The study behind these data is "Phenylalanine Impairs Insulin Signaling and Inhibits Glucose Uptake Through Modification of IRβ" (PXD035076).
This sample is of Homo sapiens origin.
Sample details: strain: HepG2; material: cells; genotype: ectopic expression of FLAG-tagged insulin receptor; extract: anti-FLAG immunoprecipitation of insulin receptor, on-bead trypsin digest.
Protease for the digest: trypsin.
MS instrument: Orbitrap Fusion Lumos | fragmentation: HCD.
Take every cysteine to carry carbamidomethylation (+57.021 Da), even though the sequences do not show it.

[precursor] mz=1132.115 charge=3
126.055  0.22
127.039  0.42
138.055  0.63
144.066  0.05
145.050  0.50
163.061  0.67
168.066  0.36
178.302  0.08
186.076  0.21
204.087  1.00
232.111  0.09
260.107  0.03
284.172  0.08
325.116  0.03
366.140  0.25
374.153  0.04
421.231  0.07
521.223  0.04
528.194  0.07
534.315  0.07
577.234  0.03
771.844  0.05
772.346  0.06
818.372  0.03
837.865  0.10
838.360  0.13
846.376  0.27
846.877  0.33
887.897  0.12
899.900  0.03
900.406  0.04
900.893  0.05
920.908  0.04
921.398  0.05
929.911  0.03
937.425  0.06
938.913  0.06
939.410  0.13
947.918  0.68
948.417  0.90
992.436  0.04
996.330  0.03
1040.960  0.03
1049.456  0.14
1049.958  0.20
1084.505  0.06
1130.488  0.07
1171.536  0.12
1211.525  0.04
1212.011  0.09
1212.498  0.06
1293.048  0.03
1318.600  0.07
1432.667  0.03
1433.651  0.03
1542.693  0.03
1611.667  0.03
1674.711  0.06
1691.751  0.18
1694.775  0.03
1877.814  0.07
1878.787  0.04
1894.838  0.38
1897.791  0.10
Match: CVN[Glycan:HexNAc2Hex8]FSFCQDLHHK, 0.90
Mods: an N-glycan of composition HexNAc2Hex8 on N3; Backbone bonds with an ion: 8 of 12; Source protein: Insulin receptor (INSR, P06213); Taxon: Homo sapiens; Measured neutral mass: 3393.323 Da; Order taken from the database: C1-V2, C7-D9, H12-K13
Peak assignments:
126.055  0.22 unknown
127.039  0.42 unknown
138.055  0.63 oxonium HexNAc fragment
144.066  0.05 oxonium HexNAc fragment
145.050  0.50 unknown
163.061  0.67 unknown
168.066  0.36 oxonium HexNAc-2H2O
178.302  0.08 unknown
186.076  0.21 oxonium HexNAc-H2O
204.087  1.00 oxonium HexNAc
232.111  0.09 a2
260.107  0.03 b2
284.172  0.08 y2
325.116  0.03 unknown
366.140  0.25 oxonium HexHexNAc
374.153  0.04 b3
421.231  0.07 y3
521.223  0.04 b4
528.194  0.07 oxonium Hex2HexNAc
534.315  0.07 y4
577.234  0.03 unknown
771.844  0.05 unknown
772.346  0.06 unknown
818.372  0.03 unknown
837.865  0.10 unknown
838.360  0.13 unknown
846.376  0.27 Y0++
846.877  0.33 Y0++ 13C
887.897  0.12 unknown
899.900  0.03 unknown
900.406  0.04 unknown
900.893  0.05 unknown
920.908  0.04 unknown
921.398  0.05 unknown
929.911  0.03 unknown
937.425  0.06 y7
938.913  0.06 unknown
939.410  0.13 unknown
947.918  0.68 Y1++
948.417  0.90 Y1++ 13C
992.436  0.04 unknown
996.330  0.03 unknown
1040.960  0.03 unknown
1049.456  0.14 Y2++
1049.958  0.20 Y2++ 13C
1084.505  0.06 y8
1130.488  0.07 Y3++
1171.536  0.12 y9
1211.525  0.04 unknown
1212.011  0.09 unknown
1212.498  0.06 unknown
1293.048  0.03 unknown
1318.600  0.07 y10
1432.667  0.03 unknown
1433.651  0.03 unknown
1542.693  0.03 unknown
1611.667  0.03 unknown
1674.711  0.06 unknown
1691.751  0.18 Y0
1694.775  0.03 unknown
1877.814  0.07 unknown
1878.787  0.04 unknown
1894.838  0.38 Y1
1897.791  0.10 unknown